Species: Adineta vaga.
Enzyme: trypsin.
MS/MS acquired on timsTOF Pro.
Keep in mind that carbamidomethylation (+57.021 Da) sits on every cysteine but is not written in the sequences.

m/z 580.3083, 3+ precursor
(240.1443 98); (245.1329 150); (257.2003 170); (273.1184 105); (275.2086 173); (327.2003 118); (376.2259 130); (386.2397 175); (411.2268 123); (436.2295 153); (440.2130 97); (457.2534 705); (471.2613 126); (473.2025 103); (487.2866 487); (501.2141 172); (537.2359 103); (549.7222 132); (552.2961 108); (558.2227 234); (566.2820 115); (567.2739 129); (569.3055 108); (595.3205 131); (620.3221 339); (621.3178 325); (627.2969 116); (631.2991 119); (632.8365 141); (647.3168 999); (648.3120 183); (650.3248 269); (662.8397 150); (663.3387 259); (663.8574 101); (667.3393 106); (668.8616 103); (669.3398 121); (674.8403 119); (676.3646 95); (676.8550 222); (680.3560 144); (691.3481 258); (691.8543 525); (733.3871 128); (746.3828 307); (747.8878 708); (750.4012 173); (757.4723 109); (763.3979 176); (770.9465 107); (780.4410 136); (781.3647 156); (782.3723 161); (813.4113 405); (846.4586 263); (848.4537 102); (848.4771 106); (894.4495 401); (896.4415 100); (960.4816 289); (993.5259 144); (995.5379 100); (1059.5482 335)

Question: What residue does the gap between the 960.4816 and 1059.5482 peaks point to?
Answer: Between the peaks lies a gap of 99.0666, matching valine (V), for which the residue mass is 99.0684.

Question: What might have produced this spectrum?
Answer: {"LMIGHQVDVVCPDKK": "secure, 99%"}

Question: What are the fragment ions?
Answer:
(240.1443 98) n/a; (245.1329 150) b_2; (257.2003 170) n/a; (273.1184 105) n/a; (275.2086 173) y_2; (327.2003 118) n/a; (376.2259 130) n/a; (386.2397 175) n/a; (411.2268 123) n/a; (436.2295 153) internal IGHQ; (440.2130 97) n/a; (457.2534 705) n/a; (471.2613 126) n/a; (473.2025 103) n/a; (487.2866 487) y_4; (501.2141 172) internal CPDK; (537.2359 103) n/a; (549.7222 132) n/a; (552.2961 108) b_5; (558.2227 234) n/a; (566.2820 115) n/a; (567.2739 129) n/a; (569.3055 108) n/a; (595.3205 131) n/a; (620.3221 339) n/a; (621.3178 325) n/a; (627.2969 116) n/a; (631.2991 119) n/a; (632.8365 141) n/a; (647.3168 999) y_5; (648.3120 183) n/a; (650.3248 269) n/a; (662.8397 150) y_11^2; (663.3387 259) n/a; (663.8574 101) n/a; (667.3393 106) n/a; (668.8616 103) n/a; (669.3398 121) n/a; (674.8403 119) n/a; (676.3646 95) n/a; (676.8550 222) n/a; (680.3560 144) b_6; (691.3481 258) y_12^2; (691.8543 525) n/a; (733.3871 128) n/a; (746.3828 307) y_6; (747.8878 708) y_13^2; (750.4012 173) n/a; (757.4723 109) n/a; (763.3979 176) n/a; (770.9465 107) n/a; (780.4410 136) n/a; (781.3647 156) n/a; (782.3723 161) n/a; (813.4113 405) y_14^2; (846.4586 263) n/a; (848.4537 102) n/a; (848.4771 106) n/a; (894.4495 401) b_8; (896.4415 100) n/a; (960.4816 289) y_8; (993.5259 144) b_9; (995.5379 100) n/a; (1059.5482 335) y_9

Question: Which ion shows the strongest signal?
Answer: It is y_5 at m/z 647.3168: the last 5 residues (CPDKK), charge 1+.